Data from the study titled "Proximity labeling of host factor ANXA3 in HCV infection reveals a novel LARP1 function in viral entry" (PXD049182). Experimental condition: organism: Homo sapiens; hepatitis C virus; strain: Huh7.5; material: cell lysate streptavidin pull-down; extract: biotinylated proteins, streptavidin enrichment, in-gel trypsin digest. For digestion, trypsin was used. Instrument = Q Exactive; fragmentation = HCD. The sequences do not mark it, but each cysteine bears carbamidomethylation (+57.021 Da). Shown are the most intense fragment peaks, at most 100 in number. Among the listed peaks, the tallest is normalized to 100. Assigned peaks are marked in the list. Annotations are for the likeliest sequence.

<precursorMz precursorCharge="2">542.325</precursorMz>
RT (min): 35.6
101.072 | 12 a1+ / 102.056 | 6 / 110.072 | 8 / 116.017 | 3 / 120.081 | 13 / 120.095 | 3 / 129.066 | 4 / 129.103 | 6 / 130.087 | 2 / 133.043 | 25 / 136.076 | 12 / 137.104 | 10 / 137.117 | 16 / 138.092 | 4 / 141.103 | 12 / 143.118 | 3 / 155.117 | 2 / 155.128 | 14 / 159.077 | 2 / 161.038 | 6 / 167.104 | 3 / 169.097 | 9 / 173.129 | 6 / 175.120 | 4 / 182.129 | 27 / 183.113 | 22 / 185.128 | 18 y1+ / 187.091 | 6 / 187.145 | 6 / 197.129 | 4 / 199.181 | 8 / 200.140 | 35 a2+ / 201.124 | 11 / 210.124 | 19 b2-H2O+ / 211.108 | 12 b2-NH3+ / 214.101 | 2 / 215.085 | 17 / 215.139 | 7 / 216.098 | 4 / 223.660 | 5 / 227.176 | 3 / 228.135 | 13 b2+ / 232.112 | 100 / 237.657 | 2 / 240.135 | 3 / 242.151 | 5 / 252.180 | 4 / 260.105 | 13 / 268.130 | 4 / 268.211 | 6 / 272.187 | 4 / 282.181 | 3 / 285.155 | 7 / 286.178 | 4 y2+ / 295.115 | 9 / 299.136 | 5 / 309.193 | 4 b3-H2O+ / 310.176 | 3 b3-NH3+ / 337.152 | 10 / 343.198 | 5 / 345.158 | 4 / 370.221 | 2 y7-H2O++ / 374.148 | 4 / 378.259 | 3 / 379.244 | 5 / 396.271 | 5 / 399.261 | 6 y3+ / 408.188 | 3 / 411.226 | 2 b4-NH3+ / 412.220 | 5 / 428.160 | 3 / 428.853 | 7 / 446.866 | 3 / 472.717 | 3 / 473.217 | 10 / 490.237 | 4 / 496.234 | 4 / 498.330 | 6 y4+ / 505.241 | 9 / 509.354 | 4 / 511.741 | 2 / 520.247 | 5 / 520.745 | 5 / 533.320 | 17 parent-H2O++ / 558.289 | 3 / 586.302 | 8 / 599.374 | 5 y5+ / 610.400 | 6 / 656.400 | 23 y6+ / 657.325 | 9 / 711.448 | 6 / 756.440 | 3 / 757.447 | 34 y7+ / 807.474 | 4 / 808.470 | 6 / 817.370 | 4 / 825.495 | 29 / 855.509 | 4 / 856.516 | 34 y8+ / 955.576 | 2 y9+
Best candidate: QVVTGTVLTR(+10)
Confidence: very high, 99%
Mods: a heavy SILAC label on R10
Elemental formula: C40[13C]6H84N10[15N]4O15
Monoisotopic mass: 1082.6323 Da
From protein: Protein ELYS (AHCTF1, Q8WYP5)
Protein positions: 1042-1051
Measured neutral mass: 1082.635 Da
Order not fixed by the main ion series: none